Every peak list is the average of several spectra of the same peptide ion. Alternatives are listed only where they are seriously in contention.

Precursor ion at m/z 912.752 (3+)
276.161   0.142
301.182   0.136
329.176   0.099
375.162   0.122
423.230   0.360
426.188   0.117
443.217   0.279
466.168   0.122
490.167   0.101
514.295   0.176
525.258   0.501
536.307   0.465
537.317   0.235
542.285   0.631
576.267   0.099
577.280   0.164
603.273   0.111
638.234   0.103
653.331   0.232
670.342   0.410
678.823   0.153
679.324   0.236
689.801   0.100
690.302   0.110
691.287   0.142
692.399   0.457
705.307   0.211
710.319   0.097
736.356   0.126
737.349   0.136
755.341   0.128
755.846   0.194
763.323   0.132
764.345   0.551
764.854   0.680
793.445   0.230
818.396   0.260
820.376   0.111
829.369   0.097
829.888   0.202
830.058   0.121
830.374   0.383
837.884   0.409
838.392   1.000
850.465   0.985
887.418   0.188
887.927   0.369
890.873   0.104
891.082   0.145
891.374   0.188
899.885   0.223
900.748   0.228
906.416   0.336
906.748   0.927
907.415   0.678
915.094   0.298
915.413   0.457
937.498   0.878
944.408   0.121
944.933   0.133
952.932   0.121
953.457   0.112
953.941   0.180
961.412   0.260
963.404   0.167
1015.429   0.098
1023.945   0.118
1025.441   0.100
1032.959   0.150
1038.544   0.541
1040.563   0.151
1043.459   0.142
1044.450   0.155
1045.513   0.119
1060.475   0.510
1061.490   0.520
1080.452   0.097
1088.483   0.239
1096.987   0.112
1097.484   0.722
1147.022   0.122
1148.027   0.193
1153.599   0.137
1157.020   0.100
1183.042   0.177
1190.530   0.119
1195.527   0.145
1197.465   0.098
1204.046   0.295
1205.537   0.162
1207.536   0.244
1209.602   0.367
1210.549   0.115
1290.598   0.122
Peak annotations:
mz,ion
276.161,y2 +TR
423.230,y3 +F
536.307,y4 +L
692.399,y6 +GV
793.445,y7 +T
850.465,y8 +G
937.498,y9 +S
1038.544,y10 +T
577.280,y11++ +N[Deamidated]
679.324,y13++ +M[Oxidation]G
953.941,y18++
329.176,b4
443.217,b5 +N
542.285,b6 +V
670.342,b7 +Q
830.374,b8 +C[Carbamidomethyl]
961.412,b9 +M
1060.475,b10 +V
1207.536,b11 +F
944.933,y18-H2O++
1025.441,y19-NH3++
1195.527,y22-H2O++
426.188,b5-NH3
525.258,b6-NH3
1043.459,b10-NH3
1190.530,b11-NH3
301.182,a4
514.295,a6
906.748,precursor-H2O+++
537.317,y4 isotope
1044.450,b10-NH3 isotope
1061.490,b10 isotope
Peptide call: GTAVNVQC[Carbamidomethyl]MVFGN[Deamidated]M[Oxidation]GN[Deamidated]TSGTGVLFTR
ID confidence: high, 98%
Modified residues: carbamidomethylation on C8, deamidation on N13, oxidation on M14 and deamidation on N16 | Molecular formula: C114H182N32O40S3 | Matched intensity: 45% | Bond coverage: 18 of 25 | Residues the ladder does not order: G1-V4, G12-N13, M14-G15, G21-V22, T25-R26

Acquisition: Derived from Zea mays. Fragmentation method: CID.